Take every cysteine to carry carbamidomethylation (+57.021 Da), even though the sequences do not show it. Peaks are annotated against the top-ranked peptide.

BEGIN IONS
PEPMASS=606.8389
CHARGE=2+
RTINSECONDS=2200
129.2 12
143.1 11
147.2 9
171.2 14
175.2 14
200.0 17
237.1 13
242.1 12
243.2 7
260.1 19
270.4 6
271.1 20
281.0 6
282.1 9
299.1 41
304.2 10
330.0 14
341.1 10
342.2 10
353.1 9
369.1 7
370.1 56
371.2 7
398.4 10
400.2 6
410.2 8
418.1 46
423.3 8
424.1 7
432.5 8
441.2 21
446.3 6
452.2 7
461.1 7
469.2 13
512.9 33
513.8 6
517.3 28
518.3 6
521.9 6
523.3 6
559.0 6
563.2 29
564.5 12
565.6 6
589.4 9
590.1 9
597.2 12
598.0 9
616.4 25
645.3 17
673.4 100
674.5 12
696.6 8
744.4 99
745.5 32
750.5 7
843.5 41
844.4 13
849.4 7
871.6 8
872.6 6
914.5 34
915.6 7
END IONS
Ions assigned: 175.2: y1 +R | 418.1: y4 +GAD | 517.3: y5 +V | 616.4: y6 +V | 673.4: y7 +G | 744.4: y8 +A | 843.5: y9 +V | 914.5: y10 +A | 521.9: y11++ +Q | 171.2: b2 +VA | 299.1: b3 +Q | 370.1: b4 +A | 469.2: b5 +V | 696.6: b8 +AGV | 400.2: y4-H2O | 282.1: b3-NH3 | 353.1: b4-NH3 | 452.2: b5-NH3 | 523.3: b6-NH3 | 143.1: a2 | 342.2: a4 | 441.2: a5 | 371.2: b4 isotope | 518.3: y5 isotope | 674.5: y7 isotope | 745.5: y8 isotope | 844.4: y9 isotope | 915.6: y10 isotope
Candidate sequences:
#1 VAQAVAGVVGADR (prob. 99%)
Chemical formula: C51H89N17O17
Mass error: +0.8 ppm
Cleavages seen: 9 of 12
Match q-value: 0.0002

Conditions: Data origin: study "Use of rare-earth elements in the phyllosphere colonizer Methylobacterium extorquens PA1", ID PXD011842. Origin (species): Methylorubrum extorquens PA1. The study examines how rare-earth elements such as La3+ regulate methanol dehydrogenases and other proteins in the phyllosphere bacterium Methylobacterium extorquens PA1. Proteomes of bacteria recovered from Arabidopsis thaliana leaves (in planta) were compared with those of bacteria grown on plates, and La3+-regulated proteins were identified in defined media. Sample conditions: strain: PA1; material: bacterial cells. The sample was digested using trypsin. These are HCD spectra acquired on Orbitrap Fusion. Fragment tolerance: 0.5 m/z.